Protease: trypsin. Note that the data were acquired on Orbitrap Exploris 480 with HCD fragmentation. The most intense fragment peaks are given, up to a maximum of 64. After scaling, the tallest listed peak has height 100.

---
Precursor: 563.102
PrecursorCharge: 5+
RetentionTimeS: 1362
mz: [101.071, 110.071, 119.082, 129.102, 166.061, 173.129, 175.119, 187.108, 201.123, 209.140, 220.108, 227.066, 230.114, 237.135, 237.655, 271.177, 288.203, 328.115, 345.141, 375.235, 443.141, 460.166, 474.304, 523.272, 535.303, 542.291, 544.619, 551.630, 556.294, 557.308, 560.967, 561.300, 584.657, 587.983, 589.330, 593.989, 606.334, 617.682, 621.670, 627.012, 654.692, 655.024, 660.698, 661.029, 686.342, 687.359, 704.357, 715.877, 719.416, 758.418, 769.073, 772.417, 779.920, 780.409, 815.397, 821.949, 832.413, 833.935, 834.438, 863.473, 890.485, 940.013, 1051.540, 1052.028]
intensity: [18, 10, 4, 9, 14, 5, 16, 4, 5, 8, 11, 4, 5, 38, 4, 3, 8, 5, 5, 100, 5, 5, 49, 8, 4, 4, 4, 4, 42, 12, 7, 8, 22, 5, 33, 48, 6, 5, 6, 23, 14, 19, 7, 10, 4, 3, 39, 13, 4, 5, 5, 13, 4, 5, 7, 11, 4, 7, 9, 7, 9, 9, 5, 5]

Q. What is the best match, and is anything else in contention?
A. VHGGALALTHKSLHEDIVTQDDVSIR
How sure: almost certain, 99%

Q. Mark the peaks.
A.
immonium Q	101.071
immonium H	110.071
internal SL-CO	173.129
y1	175.119
internal VS	187.108
internal SL	201.123
a2	209.140
internal TQ	230.114
b2	237.135
y4(2+)	237.655
y2-NH3	271.177
y2	288.203
internal TQD	345.141
y3	375.235
internal TQDD	460.166
y4	474.304
b6	535.303
b16(3+)	556.294
y5	589.330
b17(3+)	593.989
b7	606.334
b18(3+)	627.012
b19(3+)	660.698
b19(3+) iso1	661.029
y6-H2O	686.342
y6	704.357
b8	719.416
y7-NH3	815.397
y7	832.413
b16(2+)	833.935
b16(2+) iso1	834.438
b17(2+)	890.485
b18(2+)	940.013

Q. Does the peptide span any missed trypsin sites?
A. Missed cleavage count: 1; located after K11.

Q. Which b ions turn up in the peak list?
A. b2, b6, b7, b8, b16, b17, b18 and b19.

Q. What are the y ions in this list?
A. y1, y2, y3, y4, y5, y6 and y7.

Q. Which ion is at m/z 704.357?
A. The peak at m/z 704.357 is y6: the last 6 residues (DDVSIR), charge 1+.